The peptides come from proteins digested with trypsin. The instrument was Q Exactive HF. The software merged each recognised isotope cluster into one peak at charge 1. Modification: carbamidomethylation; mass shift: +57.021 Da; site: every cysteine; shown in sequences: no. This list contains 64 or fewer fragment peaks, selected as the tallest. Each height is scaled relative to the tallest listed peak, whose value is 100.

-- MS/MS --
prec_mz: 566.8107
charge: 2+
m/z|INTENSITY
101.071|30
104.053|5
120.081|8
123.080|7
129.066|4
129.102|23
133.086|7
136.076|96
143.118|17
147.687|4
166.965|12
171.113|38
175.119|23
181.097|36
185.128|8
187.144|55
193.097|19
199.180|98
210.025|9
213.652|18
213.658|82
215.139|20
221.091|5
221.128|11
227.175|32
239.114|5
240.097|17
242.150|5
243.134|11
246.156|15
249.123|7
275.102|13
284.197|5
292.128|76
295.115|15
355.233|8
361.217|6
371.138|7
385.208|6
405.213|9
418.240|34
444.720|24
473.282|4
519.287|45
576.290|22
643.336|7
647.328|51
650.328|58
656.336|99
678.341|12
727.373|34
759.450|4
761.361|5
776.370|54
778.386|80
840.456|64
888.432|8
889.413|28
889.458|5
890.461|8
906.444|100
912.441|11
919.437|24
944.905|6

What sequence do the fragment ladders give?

The 2+ precursor ion, m/z 566.8107, has neutral mass 1131.607 Da.

y series, read from the C-terminus, beginning at water plus a proton (19.018):
y1 175.119: +156.101 = R
y? 361.217: +186.098 = a gap (could be W, or S + V, in either order)
y? 418.240: +57.023 = G
y? 519.287: +101.047 = T
y? 650.328: +131.041 = M
y? 778.386: +128.058 = Q
y? 906.444: +128.058 = Q
From the last y ion up to MH+: 226.17 = a mass that would fit L/I + L/I

b series, read from the N-terminus, starting from a proton (1.007):
b2 227.175: +226.168 = a mass that would fit L/I + L/I
b3 355.233: +128.058 = Q

What the steps support is [226.168]QQMTG[186.098]R; they leave the rest open.

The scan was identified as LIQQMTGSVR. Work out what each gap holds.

The gap of 226.168 is LI, calculated 226.168.
The gap of 186.098 is SV, calculated 186.100.
Calculated mass 1131.607 Da; observed 1131.607 Da.

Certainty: 99%
Ion assignments: 175.119 -> y1, 361.217 -> y3, 418.240 -> y4, 519.287 -> y5, 650.328 -> y6, 778.386 -> y7, 906.444 -> y8, 227.175 -> b2, 355.233 -> b3, 761.361 -> y7-NH3, 888.432 -> y8-H2O, 889.413 -> y8-NH3, 444.720 -> y8-H2O++, 199.180 -> a2, 101.071 -> Imm-Q, 104.053 -> Imm-M